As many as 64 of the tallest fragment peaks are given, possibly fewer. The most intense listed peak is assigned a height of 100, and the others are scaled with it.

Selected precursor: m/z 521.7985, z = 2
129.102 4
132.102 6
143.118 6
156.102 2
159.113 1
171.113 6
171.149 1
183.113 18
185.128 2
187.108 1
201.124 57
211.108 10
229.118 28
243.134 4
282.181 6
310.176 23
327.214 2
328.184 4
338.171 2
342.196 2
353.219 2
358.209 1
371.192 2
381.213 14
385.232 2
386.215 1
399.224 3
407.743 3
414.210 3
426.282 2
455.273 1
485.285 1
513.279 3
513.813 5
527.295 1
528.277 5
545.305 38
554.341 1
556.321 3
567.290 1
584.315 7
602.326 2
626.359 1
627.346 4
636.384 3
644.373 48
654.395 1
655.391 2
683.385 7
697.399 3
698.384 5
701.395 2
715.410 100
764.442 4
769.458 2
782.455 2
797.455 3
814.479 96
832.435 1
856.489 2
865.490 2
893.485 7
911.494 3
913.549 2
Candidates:
#1 EVVAVRQEL (secure)
Formula: C45H79N13O15
Error: +0.6 ppm
Cleavages seen: 8 of 8
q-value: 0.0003
Protein match: D site-binding protein (DBP, Q10586)
Position in protein: 300-308
Organism: Homo sapiens
Precursor neutral mass: 1041.582 Da
Residues the ladder does not order: none
Peak annotations: 132.102 y1, 545.305 y4, 644.373 y5, 715.410 y6, 358.209 y6^2+, 814.479 y7, 407.743 y7^2+, 913.549 y8, 229.118 b2, 328.184 b3, 399.224 b4, 654.395 b6, 782.455 b7, 911.494 b8, 243.134 y2-H2O, 371.192 y3-H2O, 527.295 y4-H2O, 528.277 y4-NH3, 626.359 y5-H2O, 627.346 y5-NH3, 697.399 y6-H2O, 698.384 y6-NH3, 797.455 y7-NH3, 211.108 b2-H2O, 310.176 b3-H2O, 381.213 b4-H2O, 636.384 b6-H2O, 764.442 b7-H2O, 893.485 b8-H2O, 201.124 a2, 143.118 int VA-CO, 171.113 int VA, 327.214 int AVR, 414.210 int RQE, 426.282 int VAVR, 455.273 int AVRQ, 513.279 int VRQE

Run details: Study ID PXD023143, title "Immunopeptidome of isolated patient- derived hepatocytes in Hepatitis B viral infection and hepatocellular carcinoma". The sample derives from Homo sapiens. Sample details: extract: HLA-I bound peptides (immunoprecipitation). Digestion: none; peptides measured without protease treatment. Instrument: Orbitrap Fusion Lumos; fragmentation: HCD.